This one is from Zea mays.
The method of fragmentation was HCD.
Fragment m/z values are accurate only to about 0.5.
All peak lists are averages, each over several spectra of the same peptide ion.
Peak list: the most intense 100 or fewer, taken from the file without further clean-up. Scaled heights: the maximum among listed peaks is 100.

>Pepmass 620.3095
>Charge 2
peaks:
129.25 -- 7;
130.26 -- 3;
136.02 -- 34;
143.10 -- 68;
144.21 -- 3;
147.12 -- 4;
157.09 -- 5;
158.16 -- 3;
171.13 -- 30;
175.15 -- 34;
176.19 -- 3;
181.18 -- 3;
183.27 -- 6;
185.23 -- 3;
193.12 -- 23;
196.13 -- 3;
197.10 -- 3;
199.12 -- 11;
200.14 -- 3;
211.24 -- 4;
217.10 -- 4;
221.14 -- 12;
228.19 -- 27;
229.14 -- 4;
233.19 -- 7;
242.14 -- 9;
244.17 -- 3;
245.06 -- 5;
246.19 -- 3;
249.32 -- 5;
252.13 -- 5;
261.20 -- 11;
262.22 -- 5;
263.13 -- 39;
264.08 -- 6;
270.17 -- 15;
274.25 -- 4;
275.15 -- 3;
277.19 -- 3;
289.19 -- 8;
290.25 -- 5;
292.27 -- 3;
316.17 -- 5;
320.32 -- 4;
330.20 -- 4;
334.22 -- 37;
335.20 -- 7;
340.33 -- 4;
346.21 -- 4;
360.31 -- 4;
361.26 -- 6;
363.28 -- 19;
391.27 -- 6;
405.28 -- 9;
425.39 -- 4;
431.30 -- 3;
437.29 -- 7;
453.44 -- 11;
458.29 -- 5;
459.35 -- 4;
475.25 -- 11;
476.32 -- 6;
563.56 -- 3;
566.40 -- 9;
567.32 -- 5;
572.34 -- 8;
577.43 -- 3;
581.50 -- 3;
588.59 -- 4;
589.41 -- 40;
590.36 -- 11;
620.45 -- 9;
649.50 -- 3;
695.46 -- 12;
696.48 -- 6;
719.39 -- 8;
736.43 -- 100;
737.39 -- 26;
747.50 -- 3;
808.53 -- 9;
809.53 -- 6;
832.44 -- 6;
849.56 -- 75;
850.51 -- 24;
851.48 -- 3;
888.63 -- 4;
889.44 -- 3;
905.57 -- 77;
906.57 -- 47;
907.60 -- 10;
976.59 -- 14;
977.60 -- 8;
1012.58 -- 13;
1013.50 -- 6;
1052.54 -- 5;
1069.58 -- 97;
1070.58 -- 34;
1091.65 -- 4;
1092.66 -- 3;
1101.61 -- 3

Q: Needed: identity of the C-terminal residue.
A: Arginine, symbol R.

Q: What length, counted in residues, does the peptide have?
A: It contains 11 residues.

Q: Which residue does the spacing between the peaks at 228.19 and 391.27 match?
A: The separation is 163.08, consistent with tyrosine (Y) at residue mass 163.06.

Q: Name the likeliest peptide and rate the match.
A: {"AVGYLFNNADR": 0.99}

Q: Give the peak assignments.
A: 175.15 -> y(1) | 290.25 -> y(2) | 361.26 -> y(3) | 475.25 -> y(4) | 589.41 -> y(5) | 736.43 -> y(6) | 849.56 -> y(7) | 1012.58 -> y(8) | 1069.58 -> y(9) | 171.13 -> b(2) | 228.19 -> b(3) | 391.27 -> b(4) | 458.29 -> y(4)-NH3 | 572.34 -> y(5)-NH3 | 719.39 -> y(6)-NH3 | 832.44 -> y(7)-NH3 | 1052.54 -> y(9)-NH3 | 747.50 -> b(7)-H2O | 143.10 -> a(2) | 363.28 -> a(4) | 136.02 -> Y immonium | 590.36 -> y(5) 13C | 737.39 -> y(6) 13C | 850.51 -> y(7) 13C | 1013.50 -> y(8) 13C | 1070.58 -> y(9) 13C